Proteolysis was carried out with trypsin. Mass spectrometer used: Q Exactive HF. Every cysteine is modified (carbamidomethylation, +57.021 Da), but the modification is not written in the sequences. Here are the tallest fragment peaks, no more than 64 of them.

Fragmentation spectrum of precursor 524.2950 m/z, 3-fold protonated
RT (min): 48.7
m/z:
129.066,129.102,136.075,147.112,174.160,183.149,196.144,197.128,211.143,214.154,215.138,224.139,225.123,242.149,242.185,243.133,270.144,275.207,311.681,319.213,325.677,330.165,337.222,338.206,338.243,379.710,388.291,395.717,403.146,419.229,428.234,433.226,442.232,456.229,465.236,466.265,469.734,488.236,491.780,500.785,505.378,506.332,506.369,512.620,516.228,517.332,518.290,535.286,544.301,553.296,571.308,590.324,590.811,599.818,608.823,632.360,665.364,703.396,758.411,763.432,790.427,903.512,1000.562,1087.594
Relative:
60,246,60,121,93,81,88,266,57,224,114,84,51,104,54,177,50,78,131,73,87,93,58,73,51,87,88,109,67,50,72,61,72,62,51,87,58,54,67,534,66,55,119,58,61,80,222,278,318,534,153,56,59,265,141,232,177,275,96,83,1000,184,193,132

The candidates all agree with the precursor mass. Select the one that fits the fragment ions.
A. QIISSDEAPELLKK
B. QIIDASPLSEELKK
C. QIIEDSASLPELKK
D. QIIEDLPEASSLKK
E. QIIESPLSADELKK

E, which is QIIESPLSADELKK. Matching the b and y ions to the spectrum gives 6 for A, 7 for B, 9 for C, 8 for D and 17 for E.

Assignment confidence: confident
Fragment matches:
129.102 → y1-H2O
147.112 → y1
183.149 → internal PL-CO
211.143 → internal PL
214.154 → a2
215.138 → internal IE-CO
224.139 → b2-H2O
225.123 → b2-NH3
242.149 → b2
242.185 → internal LK
243.133 → internal IE
275.207 → y2
330.165 → internal IES
337.222 → b3-H2O
338.206 → b3-NH3
388.291 → y3
395.717 → y7(2+)
403.146 → internal SADE
466.265 → b4-H2O
491.780 → y9-H2O(2+)
500.785 → y9(2+)
517.332 → y4
518.290 → precursor-H2O(3+)
544.301 → y10(2+)
553.296 → b5-H2O
571.308 → b5
599.818 → y11-H2O(2+)
608.823 → y11(2+)
632.360 → y5
665.364 → y12(2+)
703.396 → y6
763.432 → b7-H2O
790.427 → y7
903.512 → y8
1000.562 → y9
1087.594 → y10